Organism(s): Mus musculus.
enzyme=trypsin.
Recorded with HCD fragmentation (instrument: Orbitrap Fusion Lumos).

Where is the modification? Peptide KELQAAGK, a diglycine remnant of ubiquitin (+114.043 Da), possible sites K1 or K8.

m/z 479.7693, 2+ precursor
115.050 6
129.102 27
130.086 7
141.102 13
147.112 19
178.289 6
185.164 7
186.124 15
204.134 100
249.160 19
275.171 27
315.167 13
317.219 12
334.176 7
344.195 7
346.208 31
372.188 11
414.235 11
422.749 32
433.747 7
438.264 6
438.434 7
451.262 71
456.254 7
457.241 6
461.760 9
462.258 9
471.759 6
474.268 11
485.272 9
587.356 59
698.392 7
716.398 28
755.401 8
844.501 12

The modification resides on K1; written in full, K[+114.0429]ELQAAGK. The signal assigned to y2 at 204.134, y4 at 346.208 and y6 at 587.356 is compatible with K1 and not with K8.

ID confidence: 99%
Peak labels:
y2	204.134
y6	587.356
y4	346.208
y7	716.398
y3	275.171
y1-H2O	129.102
y1	147.112
y2-H2O	186.124
y5	474.268
b2	372.188
b3	485.272
b6	755.401
y7-H2O	698.392
y1-NH3	130.086
a2	344.195
b5-NH3²⁺	334.176
y5-NH3	457.241